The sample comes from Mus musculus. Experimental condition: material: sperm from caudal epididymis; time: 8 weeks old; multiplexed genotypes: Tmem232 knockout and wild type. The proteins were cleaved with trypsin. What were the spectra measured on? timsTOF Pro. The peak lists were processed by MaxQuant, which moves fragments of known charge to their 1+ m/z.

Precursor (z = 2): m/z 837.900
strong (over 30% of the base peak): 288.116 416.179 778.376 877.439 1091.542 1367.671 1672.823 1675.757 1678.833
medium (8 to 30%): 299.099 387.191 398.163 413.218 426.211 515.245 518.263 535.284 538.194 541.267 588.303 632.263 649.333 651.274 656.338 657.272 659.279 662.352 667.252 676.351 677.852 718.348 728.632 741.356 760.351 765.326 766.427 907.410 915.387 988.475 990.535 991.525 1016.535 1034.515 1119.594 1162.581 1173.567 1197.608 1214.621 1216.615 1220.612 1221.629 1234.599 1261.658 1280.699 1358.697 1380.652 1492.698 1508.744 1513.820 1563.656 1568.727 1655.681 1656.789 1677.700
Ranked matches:
#1 FFC[Carbamidomethyl]TELVENPQYK (almost certain, 99%)
Theoretical neutral mass: 1673.7759 Da
Intensity explained: 18%
Bond coverage: 7 of 12
Precursor neutral mass: 1673.785 Da
Marked peaks:
877.439 → y(7)
778.376 → y(6)
1380.652 → y(11)
535.284 → y(4)
1220.612 → y(10)
667.252 → b(5)-H2O
649.333 → y(5)
760.351 → y(6)-H2O
990.535 → y(8)
518.263 → y(4)-NH3